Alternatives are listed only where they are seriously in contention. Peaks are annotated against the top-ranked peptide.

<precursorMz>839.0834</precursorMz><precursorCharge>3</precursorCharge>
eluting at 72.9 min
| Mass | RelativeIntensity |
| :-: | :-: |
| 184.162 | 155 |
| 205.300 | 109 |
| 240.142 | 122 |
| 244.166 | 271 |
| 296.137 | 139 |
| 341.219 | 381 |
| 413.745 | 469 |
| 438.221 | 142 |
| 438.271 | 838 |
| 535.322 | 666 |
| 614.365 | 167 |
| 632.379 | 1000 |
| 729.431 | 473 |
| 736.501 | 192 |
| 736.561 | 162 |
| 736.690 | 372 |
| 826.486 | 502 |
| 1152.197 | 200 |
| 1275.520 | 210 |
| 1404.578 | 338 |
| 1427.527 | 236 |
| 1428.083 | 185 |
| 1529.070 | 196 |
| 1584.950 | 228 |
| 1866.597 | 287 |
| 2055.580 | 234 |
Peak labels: 244.166 is y2 +PK, 341.219 is y3 +P, 438.271 is y4 +P, 535.322 is y5 +P, 632.379 is y6 +P, 729.431 is y7 +P, 826.486 is y8 +P, 413.745 is y8 2+, 1404.578 is b13
Call: LGVDLGSMDEEEEIATPPPPPPPK (prob. 90%)
Modifications: none; Molecular formula: C111H175N25O39S; Calculated mass: 2514.2200 Da; Precursor error: +3.3 ppm; Matched intensity: 60%; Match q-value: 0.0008; Termini: one end was not made by the enzyme; Stretches of unproven order: L1-E13, I14-T16, P23-K24

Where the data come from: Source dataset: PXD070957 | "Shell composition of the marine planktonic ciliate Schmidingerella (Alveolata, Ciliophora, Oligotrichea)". Experimental condition: organism: Schmidingerella; strain: SPMC 176; material: shells; medium: artificial seawater with f/2 medium, fed Heterocapsa triquetra and Isochrysis galbana; extract: proteinase K then trypsin digest. Proteins were digested with trypsin. These are HCD spectra acquired on Q Exactive.